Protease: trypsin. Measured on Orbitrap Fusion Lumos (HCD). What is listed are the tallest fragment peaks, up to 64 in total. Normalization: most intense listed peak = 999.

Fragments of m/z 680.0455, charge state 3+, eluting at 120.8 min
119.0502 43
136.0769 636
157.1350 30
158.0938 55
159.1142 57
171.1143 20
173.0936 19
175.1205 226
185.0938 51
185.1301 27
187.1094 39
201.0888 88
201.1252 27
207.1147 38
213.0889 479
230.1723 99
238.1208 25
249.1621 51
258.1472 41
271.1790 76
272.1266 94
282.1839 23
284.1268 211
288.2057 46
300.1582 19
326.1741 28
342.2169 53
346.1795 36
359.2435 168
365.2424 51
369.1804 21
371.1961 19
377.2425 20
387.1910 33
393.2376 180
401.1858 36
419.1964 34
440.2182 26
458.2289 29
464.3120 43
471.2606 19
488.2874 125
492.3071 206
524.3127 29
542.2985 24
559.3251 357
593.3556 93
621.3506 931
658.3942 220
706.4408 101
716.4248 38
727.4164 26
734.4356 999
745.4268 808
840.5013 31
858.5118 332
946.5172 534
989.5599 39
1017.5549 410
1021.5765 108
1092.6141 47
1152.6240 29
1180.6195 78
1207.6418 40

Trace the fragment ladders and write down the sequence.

In neutral form, the 3+ precursor at m/z 680.0455 has a mass of 2037.115 Da.

y ladder as read from the C-terminus, with water plus a proton (19.018) as the base:
y1 175.1205: +156.1027 = R
y2 288.2057: +113.0852 = L/I
y3 359.2435: +71.0378 = A
y4 488.2874: +129.0439 = E
y5 559.3251: +71.0377 = A
y6 658.3942: +99.0691 = V
y7 745.4268: +87.0326 = S
y8 858.5118: +113.0850 = L/I
y9 1021.5765: +163.0647 = Y
y10 1092.6141: +71.0376 = A
y11 1207.6418: +115.0277 = D
From the final y ion to the whole peptide (MH+): 830.48 = residues left unassigned

In the b series, reading runs from the N-terminus and begins at a proton (1.007):
b1 393.2376: +392.2303 = Y with the terminal +229.16
b2 492.3071: +99.0695 = V
b3 621.3506: +129.0435 = E
b4 734.4356: +113.0850 = L/I
b6 946.5172: +212.0816 = a gap that fits D + P (order open)
b7 1017.5549: +71.0377 = A
b8 1180.6195: +163.0646 = Y

Between the cleavages of b 734.4356 and y 1207.6418, by the precursor mass: 97.05 = P

This spectrum was matched to (+229.16)-YVELPDAYLSVAEALR, which has a computed mass of 2037.099 Da. These steps cannot tell L from I.

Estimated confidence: 0.99
Peak identities:
y1: 175.1205
y2: 288.2057
y3: 359.2435
y4: 488.2874
y5: 559.3251
y6: 658.3942
y7: 745.4268
y8: 858.5118
y9: 1021.5765
y10: 1092.6141
y11: 1207.6418
b1: 393.2376
b2: 492.3071
b3: 621.3506
b4: 734.4356
b6: 946.5172
b7: 1017.5549
b8: 1180.6195
y1-NH3: 158.0938
y2-NH3: 271.1790
y3-NH3: 342.2169
y4-NH3: 471.2606
y5-NH3: 542.2985
y7-H2O: 727.4164
y8-H2O: 840.5013
b4-H2O: 716.4248
a1: 365.2424
a2: 464.3120
a3: 593.3556
a4: 706.4408
a7: 989.5599
a8: 1152.6240
AL-CO internal: 157.1350
SV-CO internal: 159.1142
VA internal: 171.1143
AE-CO internal: 173.0936
PD-CO internal: 185.0938
AL internal: 185.1301
SV internal: 187.1094
AE internal: 201.0888
LS internal: 201.1252
PD internal: 213.0889
SVA internal: 258.1472
AEA internal: 272.1266
PDA internal: 284.1268
VAE internal: 300.1582
LPD internal: 326.1741
VAEA internal: 371.1961
SVAE internal: 387.1910
immonium Y: 136.0769
intact tag: 230.1723